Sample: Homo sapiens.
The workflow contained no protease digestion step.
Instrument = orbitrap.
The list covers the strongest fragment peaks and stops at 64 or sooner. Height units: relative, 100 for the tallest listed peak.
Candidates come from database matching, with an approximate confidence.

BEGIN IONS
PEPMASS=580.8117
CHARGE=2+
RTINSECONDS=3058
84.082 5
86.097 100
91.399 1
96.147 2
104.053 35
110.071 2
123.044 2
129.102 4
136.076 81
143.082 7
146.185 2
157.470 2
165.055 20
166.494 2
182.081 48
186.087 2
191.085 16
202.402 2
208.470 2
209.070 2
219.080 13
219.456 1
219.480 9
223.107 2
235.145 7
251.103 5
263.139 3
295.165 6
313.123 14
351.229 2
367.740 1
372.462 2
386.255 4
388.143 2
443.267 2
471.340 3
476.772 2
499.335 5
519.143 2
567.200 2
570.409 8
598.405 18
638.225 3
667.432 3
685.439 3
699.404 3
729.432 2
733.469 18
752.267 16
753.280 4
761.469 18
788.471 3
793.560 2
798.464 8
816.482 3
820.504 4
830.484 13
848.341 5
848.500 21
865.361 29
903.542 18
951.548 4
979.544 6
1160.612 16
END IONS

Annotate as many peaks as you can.
182.081: y(1)+ +Y
313.123: y(2)+ +M
386.255: b(3)+ +RTK
499.335: b(4)+ +I
598.405: b(5)+ +V
761.469: b(6)+ +Y
848.500: b(7)+ +S
979.544: b(8)+ +M
830.484: b(7)-H2O+
471.340: a(4)+
570.409: a(5)+
733.469: a(6)+
820.504: a(7)+
951.548: a(8)+
1160.612: prec+
191.085: SM-CO internal
219.080: SM internal
223.107: YS-CO internal
235.145: VY-CO internal
251.103: YS internal
263.139: VY internal
84.082: imm K-NH3
86.097: imm L/I
104.053: imm M
136.076: imm Y

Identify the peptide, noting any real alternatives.
RTKIVYSMY
How sure: 99%
Next best: n/a

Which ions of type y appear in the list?
y1 and y2.